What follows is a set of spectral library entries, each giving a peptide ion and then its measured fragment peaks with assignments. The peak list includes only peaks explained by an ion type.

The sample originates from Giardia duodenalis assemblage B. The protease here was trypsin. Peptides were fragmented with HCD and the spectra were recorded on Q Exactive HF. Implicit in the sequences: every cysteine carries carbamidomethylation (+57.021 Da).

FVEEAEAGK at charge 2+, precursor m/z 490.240
72.081 [36] (imm. V)
84.045 [7] (imm. E-H2O)
84.081 [25] (imm. K-NH3)
101.071 [4] (internal-AG-CO)
102.055 [8] (imm. E)
120.081 [100] (imm. F)
129.066 [4] (internal-AG)
129.102 [27] (y1-H2O)
130.087 [7] (y1-NH3)
147.113 [13] (y1)
173.092 [2] (internal-EA-CO)
187.108 [2] (y2-NH3)
201.087 [5] (internal-EA)
204.134 [9] (y2)
219.149 [69] (a2)
247.144 [14] (b2)
275.171 [17] (y3)
312.119 [4] (internal-EEA-H2O)
330.129 [4] (internal-EEA)
386.209 [3] (y4-H2O)
404.213 [5] (y4)
475.253 [9] (y5)
604.295 [8] (y6)
715.322 [8] (y7-H2O)
733.334 [30] (y7)
832.404 [5] (y8)
How sure: secure